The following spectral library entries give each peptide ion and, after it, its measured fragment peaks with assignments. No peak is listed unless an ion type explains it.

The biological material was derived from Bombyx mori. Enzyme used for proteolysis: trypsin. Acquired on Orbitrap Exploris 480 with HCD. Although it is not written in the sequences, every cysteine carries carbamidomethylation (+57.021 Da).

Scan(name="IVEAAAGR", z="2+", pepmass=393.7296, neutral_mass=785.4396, ions={84.0450: (10, "E-H2O immonium"), 86.0970: (100, "L/I immonium"), 102.0556: (10, "E immonium"), 112.0875: (8, "R-NH3 immonium"), 158.0935: (9, "y1-NH3"), 175.1201: (61, "y1"), 185.1660: (46, "a2"), 213.1611: (11, "b2"), 374.2178: (7, "y4"), 445.2550: (22, "y5"), 574.2980: (57, "y6"), 673.3700: (14, "y7")})
Confidence: secure